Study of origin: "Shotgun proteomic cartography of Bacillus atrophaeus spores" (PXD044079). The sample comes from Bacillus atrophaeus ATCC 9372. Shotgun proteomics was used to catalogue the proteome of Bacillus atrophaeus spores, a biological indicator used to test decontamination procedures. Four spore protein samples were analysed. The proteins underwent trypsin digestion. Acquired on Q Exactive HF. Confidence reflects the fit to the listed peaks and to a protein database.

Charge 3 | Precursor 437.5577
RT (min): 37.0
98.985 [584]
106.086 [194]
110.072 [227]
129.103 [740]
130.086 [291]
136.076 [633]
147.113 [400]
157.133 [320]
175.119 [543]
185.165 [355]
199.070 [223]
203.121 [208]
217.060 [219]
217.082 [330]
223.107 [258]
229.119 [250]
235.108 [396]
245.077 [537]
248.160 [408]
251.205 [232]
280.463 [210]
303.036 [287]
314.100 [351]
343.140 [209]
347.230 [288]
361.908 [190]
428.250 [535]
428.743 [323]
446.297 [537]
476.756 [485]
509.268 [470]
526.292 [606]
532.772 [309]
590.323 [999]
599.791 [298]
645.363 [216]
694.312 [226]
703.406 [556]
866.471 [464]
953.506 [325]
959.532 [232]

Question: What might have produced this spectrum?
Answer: IDESYLSNNKK 99%

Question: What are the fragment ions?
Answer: y1-H2O (129.103) | y1-NH3 (130.086) | imm Y (136.076) | y1 (147.113) | b2 (229.119) | y9-H2O++ (532.772) | y5 (590.323) | y6 (703.406) | y7 (866.471) | y8 (953.506)

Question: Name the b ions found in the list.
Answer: b2.

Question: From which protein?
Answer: Signal peptidase I (BATR1942_04970, A0ABM5LVM0), residues 117 to 127.